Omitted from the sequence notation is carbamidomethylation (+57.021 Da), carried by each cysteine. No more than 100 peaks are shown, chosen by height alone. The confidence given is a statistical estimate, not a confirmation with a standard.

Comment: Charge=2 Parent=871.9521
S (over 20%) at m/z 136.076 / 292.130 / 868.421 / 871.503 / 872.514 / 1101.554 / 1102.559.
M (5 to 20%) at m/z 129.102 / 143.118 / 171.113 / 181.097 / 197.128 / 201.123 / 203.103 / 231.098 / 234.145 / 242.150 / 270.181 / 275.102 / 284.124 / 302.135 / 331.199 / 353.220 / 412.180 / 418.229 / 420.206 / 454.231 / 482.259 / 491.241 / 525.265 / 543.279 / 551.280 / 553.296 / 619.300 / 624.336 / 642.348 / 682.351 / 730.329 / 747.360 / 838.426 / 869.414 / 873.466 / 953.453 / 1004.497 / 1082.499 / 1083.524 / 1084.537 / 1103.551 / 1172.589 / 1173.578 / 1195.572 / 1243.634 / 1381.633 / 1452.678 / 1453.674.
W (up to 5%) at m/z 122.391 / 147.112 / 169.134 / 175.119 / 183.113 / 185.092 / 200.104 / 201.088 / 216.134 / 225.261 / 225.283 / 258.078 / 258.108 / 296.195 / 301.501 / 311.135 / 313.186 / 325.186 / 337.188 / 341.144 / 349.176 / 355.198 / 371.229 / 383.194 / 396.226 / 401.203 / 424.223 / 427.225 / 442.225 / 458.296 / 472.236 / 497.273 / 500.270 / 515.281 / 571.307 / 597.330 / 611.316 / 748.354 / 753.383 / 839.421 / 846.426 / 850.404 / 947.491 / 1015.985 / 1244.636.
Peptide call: GLVTEAAPGTVQQAADSK (99%)
Elemental formula: C73H123N21O28
Monoisotopic mass: 1741.8846 Da
Explained intensity: 47%
Neutral mass: 1741.890 Da
Peak labels: 129.102 y1-H2O; 143.118 a2; 147.112 y1; 171.113 b2; 183.113 internal VT-H2O; 200.104 internal QA; 201.088 internal EA; 201.123 internal VT; 203.103 internal TE-CO; 216.134 y2-H2O; 231.098 internal TE; 234.145 y2; 258.108 internal AAD; 270.181 b3; 284.124 internal TEA-H2O; 302.135 internal TEA; 349.176 y3; 353.220 b4-H2O; 355.198 internal PGTV; 371.229 b4; 401.203 internal VTEA; 420.206 y4; 482.259 b5-H2O; 491.241 y5; 500.270 b5; 551.280 y11++; 553.296 b6-H2O; 571.307 b6; 611.316 internal PGTVQQ; 619.300 y6; 624.336 b7-H2O; 642.348 b7; 730.329 y7-NH3; 747.360 y7; 846.426 y8; 947.491 y9; 1004.497 y10; 1083.524 y11-H2O; 1101.554 y11; 1102.559 y11 13C; 1172.589 y12; 1243.634 y13; 1244.636 y13 13C

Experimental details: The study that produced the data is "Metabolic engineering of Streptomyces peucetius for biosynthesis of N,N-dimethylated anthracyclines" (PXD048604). organism=Streptomyces peucetius subsp. caesius. Cleavage enzyme: trypsin. Mass spectrometer: Q Exactive HF. Fragmentation method: HCD.